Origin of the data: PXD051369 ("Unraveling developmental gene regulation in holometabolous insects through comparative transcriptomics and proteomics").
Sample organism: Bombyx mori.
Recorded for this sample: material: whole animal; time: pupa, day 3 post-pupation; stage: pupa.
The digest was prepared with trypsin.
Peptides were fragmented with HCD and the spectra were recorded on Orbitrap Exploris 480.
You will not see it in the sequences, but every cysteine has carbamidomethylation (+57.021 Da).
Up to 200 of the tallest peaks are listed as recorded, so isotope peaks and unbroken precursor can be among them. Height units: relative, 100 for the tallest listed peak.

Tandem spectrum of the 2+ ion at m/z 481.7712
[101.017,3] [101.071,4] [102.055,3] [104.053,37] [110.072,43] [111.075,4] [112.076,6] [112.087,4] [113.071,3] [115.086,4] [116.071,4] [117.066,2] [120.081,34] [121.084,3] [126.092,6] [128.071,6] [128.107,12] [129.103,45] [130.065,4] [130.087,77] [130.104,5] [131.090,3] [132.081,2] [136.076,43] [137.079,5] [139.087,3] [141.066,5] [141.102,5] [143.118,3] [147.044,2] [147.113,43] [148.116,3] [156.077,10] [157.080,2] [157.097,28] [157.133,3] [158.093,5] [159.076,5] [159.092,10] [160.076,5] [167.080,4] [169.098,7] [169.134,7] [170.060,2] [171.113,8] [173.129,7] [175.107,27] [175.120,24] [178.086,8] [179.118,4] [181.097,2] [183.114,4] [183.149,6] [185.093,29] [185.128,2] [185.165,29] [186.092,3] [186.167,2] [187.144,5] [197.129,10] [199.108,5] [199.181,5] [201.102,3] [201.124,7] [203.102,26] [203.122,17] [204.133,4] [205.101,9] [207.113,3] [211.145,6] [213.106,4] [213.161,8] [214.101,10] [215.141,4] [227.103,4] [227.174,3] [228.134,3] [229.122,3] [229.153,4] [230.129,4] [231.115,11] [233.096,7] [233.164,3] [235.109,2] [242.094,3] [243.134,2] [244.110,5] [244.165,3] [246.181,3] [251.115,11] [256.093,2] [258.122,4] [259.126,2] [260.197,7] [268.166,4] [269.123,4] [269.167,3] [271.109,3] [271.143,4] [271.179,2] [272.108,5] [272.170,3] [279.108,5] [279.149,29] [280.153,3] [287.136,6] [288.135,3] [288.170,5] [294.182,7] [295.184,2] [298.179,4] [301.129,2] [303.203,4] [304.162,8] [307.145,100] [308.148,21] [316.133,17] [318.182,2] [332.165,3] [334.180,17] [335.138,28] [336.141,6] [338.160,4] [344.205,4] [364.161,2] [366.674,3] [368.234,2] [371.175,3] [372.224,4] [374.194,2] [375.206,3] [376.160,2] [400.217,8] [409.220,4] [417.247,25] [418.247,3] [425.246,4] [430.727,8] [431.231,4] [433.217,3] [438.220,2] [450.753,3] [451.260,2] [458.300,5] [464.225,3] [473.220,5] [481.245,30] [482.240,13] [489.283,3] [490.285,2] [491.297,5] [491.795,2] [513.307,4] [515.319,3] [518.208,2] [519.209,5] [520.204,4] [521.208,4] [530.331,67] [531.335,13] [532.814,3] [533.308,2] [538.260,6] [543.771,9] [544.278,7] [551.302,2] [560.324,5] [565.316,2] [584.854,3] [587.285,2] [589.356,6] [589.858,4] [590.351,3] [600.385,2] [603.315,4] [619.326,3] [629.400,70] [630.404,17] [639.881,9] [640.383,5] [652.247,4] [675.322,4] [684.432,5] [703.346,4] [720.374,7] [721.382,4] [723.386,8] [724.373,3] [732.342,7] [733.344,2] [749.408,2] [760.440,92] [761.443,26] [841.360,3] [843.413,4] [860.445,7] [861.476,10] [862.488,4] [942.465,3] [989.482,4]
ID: TTMVILER, 99%
PTMs: none; Elemental formula: C41H75N11O13S; Calculated mass: 961.5267 Da; Error: +1.2 ppm; Intensity explained: 28%; Bond coverage: 6 of 7; Order not fixed by the main ion series: none
Fragment ions:
ion	m/z
y1	175.120
y2	304.162
y3	417.247
y4	530.331
y5	629.400
y6	760.440
b2	203.102
b4	433.217
y1-NH3	158.093
y2-NH3	287.136
y3-NH3	400.217
y4-NH3	513.307
b2-H2O	185.093
b3-H2O	316.133
a2	175.107
internal-TMV	332.165
imm E	102.055
imm M	104.053
imm R-NH3	112.087
y3+i	418.247
y4+i	531.335
y5+i	630.404
y6+i	761.443